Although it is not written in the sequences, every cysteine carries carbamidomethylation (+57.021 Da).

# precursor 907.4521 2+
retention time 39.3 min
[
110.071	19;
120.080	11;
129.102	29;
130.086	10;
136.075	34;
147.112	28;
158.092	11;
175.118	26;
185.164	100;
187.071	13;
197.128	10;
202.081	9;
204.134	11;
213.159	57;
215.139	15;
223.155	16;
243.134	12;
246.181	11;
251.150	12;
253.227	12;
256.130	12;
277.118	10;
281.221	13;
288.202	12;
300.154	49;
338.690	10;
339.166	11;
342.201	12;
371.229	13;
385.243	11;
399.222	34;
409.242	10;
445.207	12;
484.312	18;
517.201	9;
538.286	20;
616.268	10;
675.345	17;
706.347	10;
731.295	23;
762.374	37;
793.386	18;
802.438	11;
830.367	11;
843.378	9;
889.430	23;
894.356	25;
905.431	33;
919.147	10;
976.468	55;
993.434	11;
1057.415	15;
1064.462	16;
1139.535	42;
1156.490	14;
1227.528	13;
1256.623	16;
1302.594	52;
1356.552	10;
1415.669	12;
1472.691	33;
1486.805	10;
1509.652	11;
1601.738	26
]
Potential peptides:
* VIEGLYYAE[Methyl]SHEYVK [high, 90%]
PTMs: methylation on E9
Error: -2.1 ppm
Intensity explained: 61%
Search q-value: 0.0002
Protein's organism: Prevotella intermedia
Fragment matches: y1 = 147.112, y2 = 246.181, y3 = 409.242, y4 = 538.286, y5 = 675.345, y6 = 762.374, y7 = 905.431, y8 = 976.468, y9 = 1139.535, y10 = 1302.594, y11 = 1415.669, y12 = 1472.691, y13 = 1601.738, b2 = 213.159, b3 = 342.201, b4 = 399.222, y1-H2O = 129.102, y1-NH3 = 130.086, a2 = 185.164, a4 = 371.229, int EG = 187.071, int IE-CO = 215.139, int IE = 243.134, int IEG = 300.154, int SHEY = 517.201, imm H = 110.071, imm Y = 136.075

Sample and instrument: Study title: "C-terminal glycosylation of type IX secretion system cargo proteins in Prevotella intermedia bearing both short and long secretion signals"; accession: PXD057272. The sample analysed here came from Prevotella intermedia ATCC 25611 = DSM 20706. The sample: strain: ATCC 25611; medium: brain-heart infusion and tryptic soy broth with hemin, vitamin K and cysteine; time: 24 h growth. The protease here was trypsin. Which instrument? Orbitrap Fusion Lumos.